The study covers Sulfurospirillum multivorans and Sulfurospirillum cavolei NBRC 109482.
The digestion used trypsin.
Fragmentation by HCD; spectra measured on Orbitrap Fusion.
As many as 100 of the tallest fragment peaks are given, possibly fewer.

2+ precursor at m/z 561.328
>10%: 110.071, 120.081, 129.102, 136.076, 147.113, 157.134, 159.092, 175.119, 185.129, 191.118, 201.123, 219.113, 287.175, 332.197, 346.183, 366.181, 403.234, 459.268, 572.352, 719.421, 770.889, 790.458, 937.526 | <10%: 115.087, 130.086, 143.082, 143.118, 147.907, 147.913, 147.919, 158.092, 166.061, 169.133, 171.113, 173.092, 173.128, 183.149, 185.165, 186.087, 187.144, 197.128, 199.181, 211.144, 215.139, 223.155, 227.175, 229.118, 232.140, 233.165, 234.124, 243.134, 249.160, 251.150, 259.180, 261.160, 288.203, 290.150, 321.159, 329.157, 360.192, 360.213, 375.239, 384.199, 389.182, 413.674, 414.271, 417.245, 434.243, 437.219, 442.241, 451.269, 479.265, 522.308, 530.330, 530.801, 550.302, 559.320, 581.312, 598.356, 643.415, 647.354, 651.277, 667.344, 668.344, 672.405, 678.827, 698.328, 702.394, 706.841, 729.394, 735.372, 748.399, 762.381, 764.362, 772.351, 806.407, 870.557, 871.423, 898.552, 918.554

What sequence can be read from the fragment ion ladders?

The precursor m/z of 561.328 at charge 2+ translates to a neutral mass of 1120.641 Da.

The y series goes from the C-terminus, and its starting value is water plus a proton (19.018):
y1 175.119: +156.101 = R
y2 232.140: +57.021 = G
y3 346.183: +114.043 = N
y4 459.268: +113.085 = L/I
y5 572.352: +113.084 = L/I
y6 719.421: +147.069 = F
y7 790.458: +71.037 = A
y8 937.526: +147.068 = F
Delta (MH+ - last y): 184.12 = a gap consistent with A + L/I

b ions in order from the N-terminus, measured from a proton (1.007):
b2 185.129: +184.122 = a gap consistent with A + L/I
b3 332.197: +147.068 = F
b4 403.234: +71.037 = A
b5 550.302: +147.068 = F

These singly charged ions give only part of the sequence: [184.122 Da]FAFLLNGR. Mass does not tell L from I, so L stands for either.

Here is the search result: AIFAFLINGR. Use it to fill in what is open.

Gap 184.122 -> AI (184.121)
The peptide's calculated mass is 1120.639 Da.

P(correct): 0.99
Fragment assignments:
immonium F 120.081
a2 157.134
y1-NH3 158.092
y1 175.119
b2 185.129
internal FA-CO 191.118
internal LI-CO 199.181
internal FA 219.113
internal LI 227.175
y2 232.140
internal IF-CO 233.165
internal IF 261.160
y3-NH3 329.157
b3 332.197
y3 346.183
y6²⁺ 360.213
internal FAF 366.181
a4 375.239
b4 403.234
y4-NH3 442.241
y4 459.268
internal IFAF 479.265
a5 522.308
b5 550.302
y5 572.352
y6-NH3 702.394
y6 719.421
y7 790.458
y8 937.526